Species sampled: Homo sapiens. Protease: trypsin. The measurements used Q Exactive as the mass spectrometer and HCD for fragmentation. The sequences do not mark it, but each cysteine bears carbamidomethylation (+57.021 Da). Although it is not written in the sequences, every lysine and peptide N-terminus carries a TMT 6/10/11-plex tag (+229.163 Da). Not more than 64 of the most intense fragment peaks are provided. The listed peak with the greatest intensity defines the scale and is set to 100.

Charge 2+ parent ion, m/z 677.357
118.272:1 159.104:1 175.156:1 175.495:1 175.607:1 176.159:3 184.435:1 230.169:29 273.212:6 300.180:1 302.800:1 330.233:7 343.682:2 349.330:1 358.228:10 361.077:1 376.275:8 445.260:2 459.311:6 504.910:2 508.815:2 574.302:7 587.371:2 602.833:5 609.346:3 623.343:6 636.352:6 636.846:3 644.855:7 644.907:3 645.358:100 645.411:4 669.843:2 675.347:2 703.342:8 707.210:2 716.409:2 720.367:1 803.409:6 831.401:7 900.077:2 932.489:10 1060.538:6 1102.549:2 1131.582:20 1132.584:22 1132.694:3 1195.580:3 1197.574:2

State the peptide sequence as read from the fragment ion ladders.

Precursor m/z = 677.357, charge = 2+, neutral mass = 1352.699 Da.

The b series goes from the N-terminus, and its starting value is a proton (1.007):
b1 358.228: +357.221 = Q with the terminal +229.16
b2 445.260: +87.032 = S
b3 574.302: +129.042 = E
b4 703.342: +129.040 = E
b5 831.401: +128.059 = Q
MH+ minus water minus the last b ion: 504.30 = a gap consistent with K(+229.16) + M(+15.99)

Reading, N- to C-terminus: QSEEQ[504.30 Da] (unresolved stretches are given as masses).

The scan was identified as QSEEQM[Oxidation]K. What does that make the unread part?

The gap of 504.30 is M[Oxidation]K[TMT6plex], calculated 504.293.
Peptide mass: 1352.701 Da (calculated).

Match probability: 0.99
Explained peaks:
  230.169 intact tag
  330.233 a1
  358.228 b1
  376.275 y1
  445.260 b2
  459.311 y2-64
  574.302 b3
  587.371 y3-64
  645.358 precursor-64^2
  675.347 a4
  703.342 b4
  716.409 y4-64
  803.409 a5
  831.401 b5
  932.489 y6-64